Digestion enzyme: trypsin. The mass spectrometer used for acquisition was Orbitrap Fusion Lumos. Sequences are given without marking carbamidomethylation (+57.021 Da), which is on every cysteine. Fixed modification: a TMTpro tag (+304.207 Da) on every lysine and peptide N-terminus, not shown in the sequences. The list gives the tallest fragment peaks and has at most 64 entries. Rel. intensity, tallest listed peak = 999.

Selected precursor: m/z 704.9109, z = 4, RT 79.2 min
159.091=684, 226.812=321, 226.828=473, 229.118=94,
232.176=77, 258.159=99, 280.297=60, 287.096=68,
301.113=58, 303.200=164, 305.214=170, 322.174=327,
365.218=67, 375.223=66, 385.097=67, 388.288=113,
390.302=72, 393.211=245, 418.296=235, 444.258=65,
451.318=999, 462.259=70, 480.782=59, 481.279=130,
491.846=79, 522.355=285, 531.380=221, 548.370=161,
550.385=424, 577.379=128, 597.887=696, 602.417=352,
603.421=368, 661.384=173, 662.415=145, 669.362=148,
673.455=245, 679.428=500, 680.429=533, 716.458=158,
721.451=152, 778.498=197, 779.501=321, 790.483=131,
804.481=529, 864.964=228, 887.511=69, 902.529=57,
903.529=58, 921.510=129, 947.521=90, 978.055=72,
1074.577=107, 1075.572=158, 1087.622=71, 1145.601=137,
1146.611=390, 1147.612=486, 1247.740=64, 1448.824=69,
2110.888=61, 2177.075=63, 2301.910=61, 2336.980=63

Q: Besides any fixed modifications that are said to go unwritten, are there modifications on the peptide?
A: Modifications to report: none.

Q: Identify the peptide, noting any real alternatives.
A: QDLVYEKEDLLISGPGK
Probability correct: 98%
Alternative assignments: none in contention

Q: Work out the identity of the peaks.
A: [(303.200, "y3++"), (305.214, "tag ion"), (375.223, "y5++"), (451.318, "y1"), (661.384, "b3"), (662.415, "y4"), (864.964, "b9++"), (921.510, "b10++"), (978.055, "b11++")]
Probable co-eluting peptide: IIAADNGDAWVEVK/3 at m/z 703.73, with b2 531.380, y2 550.385, b3 602.417, b4 673.455, y3 679.428, y4 778.498, b6 902.529, b8 1074.577